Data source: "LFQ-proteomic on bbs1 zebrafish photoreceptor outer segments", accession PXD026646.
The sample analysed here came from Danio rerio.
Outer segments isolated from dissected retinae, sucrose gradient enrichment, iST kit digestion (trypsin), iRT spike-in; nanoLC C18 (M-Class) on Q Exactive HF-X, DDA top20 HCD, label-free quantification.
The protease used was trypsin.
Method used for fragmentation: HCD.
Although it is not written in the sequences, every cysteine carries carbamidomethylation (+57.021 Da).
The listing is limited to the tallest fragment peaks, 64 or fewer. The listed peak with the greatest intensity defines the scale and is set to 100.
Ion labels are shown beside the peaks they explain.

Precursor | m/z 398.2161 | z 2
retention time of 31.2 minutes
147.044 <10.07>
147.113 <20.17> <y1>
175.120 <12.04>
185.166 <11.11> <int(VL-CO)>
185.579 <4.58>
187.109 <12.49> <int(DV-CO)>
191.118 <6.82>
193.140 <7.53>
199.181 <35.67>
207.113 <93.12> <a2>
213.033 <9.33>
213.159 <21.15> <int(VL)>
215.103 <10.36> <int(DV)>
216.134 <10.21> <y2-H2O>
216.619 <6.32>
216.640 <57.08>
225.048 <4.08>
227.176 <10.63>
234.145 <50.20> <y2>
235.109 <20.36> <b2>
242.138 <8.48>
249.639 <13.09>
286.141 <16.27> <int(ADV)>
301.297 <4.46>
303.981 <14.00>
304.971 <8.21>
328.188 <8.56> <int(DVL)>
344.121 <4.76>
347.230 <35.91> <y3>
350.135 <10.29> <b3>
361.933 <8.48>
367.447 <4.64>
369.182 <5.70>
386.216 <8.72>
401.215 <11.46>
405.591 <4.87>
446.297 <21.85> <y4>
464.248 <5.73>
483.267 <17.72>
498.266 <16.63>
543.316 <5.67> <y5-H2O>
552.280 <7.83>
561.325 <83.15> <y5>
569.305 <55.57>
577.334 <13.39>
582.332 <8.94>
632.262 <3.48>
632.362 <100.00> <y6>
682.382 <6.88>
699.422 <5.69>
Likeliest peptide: YADVLSK
Match probability: 99%
Formula: C36H58N8O12 | Theoretical neutral mass: 794.4174 Da | Cleavages seen: 6 of 6 | Order not fixed by the main ion series: none